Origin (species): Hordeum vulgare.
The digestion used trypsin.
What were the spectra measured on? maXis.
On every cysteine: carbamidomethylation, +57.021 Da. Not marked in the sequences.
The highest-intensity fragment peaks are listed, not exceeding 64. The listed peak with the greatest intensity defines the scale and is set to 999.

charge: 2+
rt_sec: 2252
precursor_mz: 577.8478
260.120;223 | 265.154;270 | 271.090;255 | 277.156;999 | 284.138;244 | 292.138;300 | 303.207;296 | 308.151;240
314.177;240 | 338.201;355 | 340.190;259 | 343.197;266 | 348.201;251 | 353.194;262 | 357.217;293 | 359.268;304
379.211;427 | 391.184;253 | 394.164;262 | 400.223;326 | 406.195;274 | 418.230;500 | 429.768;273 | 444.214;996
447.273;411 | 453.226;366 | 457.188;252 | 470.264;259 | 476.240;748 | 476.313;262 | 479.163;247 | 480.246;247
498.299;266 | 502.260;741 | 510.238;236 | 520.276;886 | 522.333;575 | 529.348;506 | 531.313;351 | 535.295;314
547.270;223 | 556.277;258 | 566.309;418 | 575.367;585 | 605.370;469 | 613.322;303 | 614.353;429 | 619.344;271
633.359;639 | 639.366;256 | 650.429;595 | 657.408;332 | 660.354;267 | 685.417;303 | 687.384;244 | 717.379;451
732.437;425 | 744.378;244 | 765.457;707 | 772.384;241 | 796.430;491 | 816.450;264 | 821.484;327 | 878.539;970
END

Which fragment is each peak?
b2+ (277.156), int(LDK) (357.217), y3+ (359.268), y4+ (522.333), a5+ (605.370), b5+ (633.359), y5+ (650.429), y6+ (765.457), b6+ (796.430), y7+ (878.539)

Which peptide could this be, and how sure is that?
LYLDKYIVK [confident]

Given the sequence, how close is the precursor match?
That is an error of +5.5 ppm, since the calculated m/z is 577.8446.

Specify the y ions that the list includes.
y3, y4, y5, y6 and y7.

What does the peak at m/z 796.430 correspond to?
The peak at m/z 796.430 is the ion b6+, which here means the first 6 residues (LYLDKY), charge 1+.